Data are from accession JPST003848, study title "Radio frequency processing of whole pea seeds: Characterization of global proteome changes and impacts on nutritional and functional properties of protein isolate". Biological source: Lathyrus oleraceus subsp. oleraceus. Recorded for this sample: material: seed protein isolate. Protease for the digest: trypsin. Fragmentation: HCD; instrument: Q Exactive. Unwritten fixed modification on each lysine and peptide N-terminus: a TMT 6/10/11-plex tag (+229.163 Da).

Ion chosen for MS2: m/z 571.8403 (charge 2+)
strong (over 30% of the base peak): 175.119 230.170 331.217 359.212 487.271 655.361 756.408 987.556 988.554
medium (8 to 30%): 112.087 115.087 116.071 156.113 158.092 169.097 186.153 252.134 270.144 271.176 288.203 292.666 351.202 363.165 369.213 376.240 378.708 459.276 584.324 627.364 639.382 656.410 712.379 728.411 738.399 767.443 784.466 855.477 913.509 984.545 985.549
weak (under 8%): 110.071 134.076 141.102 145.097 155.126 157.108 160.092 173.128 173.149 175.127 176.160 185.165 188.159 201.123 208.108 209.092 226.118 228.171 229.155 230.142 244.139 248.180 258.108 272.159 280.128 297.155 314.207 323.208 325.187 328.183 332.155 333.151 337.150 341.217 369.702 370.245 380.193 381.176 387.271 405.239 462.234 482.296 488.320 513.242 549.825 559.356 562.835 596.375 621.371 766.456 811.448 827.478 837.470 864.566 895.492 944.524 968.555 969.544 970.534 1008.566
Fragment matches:
175.119: y1+ +R
288.203: y2+ +L
387.271: y3+ +V
488.320: y4+ +T
559.356: y5+ +A
656.410: y6+ +P
784.466: y7+ +Q
359.212: b1+ +E
487.271: b2+ +Q
584.324: b3+ +P
655.361: b4+ +A
756.408: b5+ +T
855.477: b6+ +V
968.555: b7+ +L
157.108: y1-H2O+
158.092: y1-NH3+
271.176: y2-NH3+
370.245: y3-NH3+
639.382: y6-NH3+
766.456: y7-H2O+
767.443: y7-NH3+
738.399: b5-H2O+
837.470: b6-H2O+
331.217: a1+
459.276: a2+
627.364: a4+
728.411: a5+
827.478: a6+
562.835: parent-H2O++
141.102: PA-CO internal
169.097: PA internal
173.128: TV-CO internal
201.123: TV internal
226.118: QP internal
252.134: PAT-H2O internal
270.144: PAT internal
272.159: ATV internal
297.155: QPA internal
314.207: TVL internal
369.213: PATV internal
482.296: PATVL internal
112.087: R-NH3 immonium
230.170: intact tag
Candidates: {"EQPATVLR": 0.99}
Calculated monoisotopic mass: 1141.6658 Da | Error: +0.2 ppm | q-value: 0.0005 | Protein match: Isocitrate lyase (KIW84_036285, A0A9D4Y472) | Residues: 11-18 | Residues whose order the peaks leave open: none